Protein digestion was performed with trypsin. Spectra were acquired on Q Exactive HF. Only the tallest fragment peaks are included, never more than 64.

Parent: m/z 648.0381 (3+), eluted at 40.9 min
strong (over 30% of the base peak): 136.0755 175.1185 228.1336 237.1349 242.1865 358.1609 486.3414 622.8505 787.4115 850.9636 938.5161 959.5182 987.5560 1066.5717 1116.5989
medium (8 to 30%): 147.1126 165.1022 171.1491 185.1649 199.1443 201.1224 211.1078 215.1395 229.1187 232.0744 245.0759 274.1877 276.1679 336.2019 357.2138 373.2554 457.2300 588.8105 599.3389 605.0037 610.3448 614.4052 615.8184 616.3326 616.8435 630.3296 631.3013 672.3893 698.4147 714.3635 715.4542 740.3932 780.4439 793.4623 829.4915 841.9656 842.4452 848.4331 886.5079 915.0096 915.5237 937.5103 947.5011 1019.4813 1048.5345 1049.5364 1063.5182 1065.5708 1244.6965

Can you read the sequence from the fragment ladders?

At charge 3+, a precursor m/z of 648.0381 gives a neutral mass of 1941.092 Da.

Here is the y series, read from the C-terminus and starting from water plus a proton (19.018):
y1 175.1185: +156.1007 = R
y2 274.1877: +99.0692 = V
y3 373.2554: +99.0677 = V
y4 486.3414: +113.0860 = L/I
y5 614.4052: +128.0638 = Q
y6 715.4542: +101.0490 = T
y7 829.4915: +114.0373 = N
y8 886.5079: +57.0164 = G
y9 987.5560: +101.0481 = T
y10 1116.5989: +129.0429 = E
y11 1244.6965: +128.0976 = K
MH+ - last y ion: 697.40 = a gap of unknown composition

b ladder from the N-terminus, baseline proton = 1.007:
b2 242.1865: +241.1792 = a gap, perhaps K + L/I
b3 357.2138: +115.0273 = D
b5 599.3389: +242.1251 = a gap, perhaps E + L/I, or K + N
b6 698.4147: +99.0758 = V

Together the steps give [241.1792 Da]D[242.1251 Da]VKETGNTQLVVR, with each open stretch written as its mass. L is written for L/I.

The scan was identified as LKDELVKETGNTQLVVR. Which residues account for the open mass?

LK accounts for the 241.1792 gap (calc. 241.179).
EL accounts for the 242.1251 gap (calc. 242.127).
The whole peptide comes to 1941.089 Da, against 1941.092 measured.

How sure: 0.99
Assigned peaks: 171.1491 [int(VV-CO)]; 175.1185 [y1]; 199.1443 [int(VV)]; 242.1865 [b2]; 245.0759 [int(DE)]; 274.1877 [y2]; 357.2138 [b3]; 358.1609 [int(DEL)]; 373.2554 [y3]; 457.2300 [int(DELV)]; 486.3414 [y4]; 599.3389 [b5]; 610.3448 [y16³⁺]; 614.4052 [y5]; 622.8505 [y11²⁺]; 672.3893 [y12²⁺]; 698.4147 [b6]; 715.4542 [y6]; 793.4623 [y14²⁺]; 829.4915 [y7]; 841.9656 [y15-H2O²⁺]; 842.4452 [y15-NH3²⁺]; 850.9636 [y15²⁺]; 886.5079 [y8]; 915.0096 [y16²⁺]; 938.5161 [b8-NH3]; 987.5560 [y9]; 1116.5989 [y10]; 1244.6965 [y11]